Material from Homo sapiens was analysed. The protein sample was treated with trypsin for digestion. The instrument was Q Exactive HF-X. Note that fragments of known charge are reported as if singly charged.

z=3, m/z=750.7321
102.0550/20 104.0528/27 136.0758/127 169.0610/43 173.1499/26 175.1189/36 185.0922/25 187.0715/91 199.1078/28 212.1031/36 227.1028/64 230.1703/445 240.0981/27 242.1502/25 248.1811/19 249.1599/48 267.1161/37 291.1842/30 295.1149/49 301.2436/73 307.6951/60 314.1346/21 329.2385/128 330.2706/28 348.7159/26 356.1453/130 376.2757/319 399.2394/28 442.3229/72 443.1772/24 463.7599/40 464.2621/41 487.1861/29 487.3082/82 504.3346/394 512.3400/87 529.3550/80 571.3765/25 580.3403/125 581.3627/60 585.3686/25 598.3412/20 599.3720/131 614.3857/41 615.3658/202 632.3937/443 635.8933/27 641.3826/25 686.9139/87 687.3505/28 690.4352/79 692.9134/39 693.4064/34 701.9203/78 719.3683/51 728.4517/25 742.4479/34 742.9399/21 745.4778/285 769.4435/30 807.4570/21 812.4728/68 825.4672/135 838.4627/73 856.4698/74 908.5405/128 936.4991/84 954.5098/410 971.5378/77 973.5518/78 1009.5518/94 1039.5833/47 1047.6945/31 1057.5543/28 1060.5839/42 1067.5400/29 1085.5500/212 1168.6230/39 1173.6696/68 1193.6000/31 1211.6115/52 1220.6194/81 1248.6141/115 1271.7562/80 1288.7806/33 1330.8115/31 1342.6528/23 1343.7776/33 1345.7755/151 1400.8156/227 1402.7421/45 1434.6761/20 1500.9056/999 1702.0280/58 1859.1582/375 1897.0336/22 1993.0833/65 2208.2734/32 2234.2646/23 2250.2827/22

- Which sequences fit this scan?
  EGAPGK[+229.1629]SPEEMYIQQK[+229.1629]
Estimated probability: 99%
Alternative assignments: -

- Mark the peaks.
  a1 (102.0550); imm M (104.0528); imm Y (136.0758); b2-H2O (169.0610); b2 (187.0715); intact tag (230.1703); b3-H2O (240.0981); int(SPE) (314.1346); int(PEE) (356.1453); y1 (376.2757); int(SPEE) (443.1772); int(PEEM) (487.1861); y2-NH3 (487.3082); y2 (504.3346); int(PGK[+229.1629]) (512.3400); int(PGK[+229.1629]S) (599.3720); y3-H2O (614.3857); y3-NH3 (615.3658); y3 (632.3937); y4-NH3 (728.4517); y4 (745.4778); b6 (769.4435); int(PGK[+229.1629]SPE) (825.4672); b7-H2O (838.4627); b7 (856.4698); y5 (908.5405); b8-NH3 (936.4991); y6 (1039.5833); y7 (1168.6230); b10-H2O (1193.6000); b10 (1211.6115); b11 (1342.6528); y13 (1993.0833)

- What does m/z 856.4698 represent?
  The ion observed at m/z 856.4698 is b7. It represents the first 7 residues (EGAPGKS), charge 1+.

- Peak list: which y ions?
  y1, y2, y3, y4, y5, y6, y7 and y13.

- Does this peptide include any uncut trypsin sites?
  1, namely after K6.

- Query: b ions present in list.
  b2, b6, b7, b10 and b11.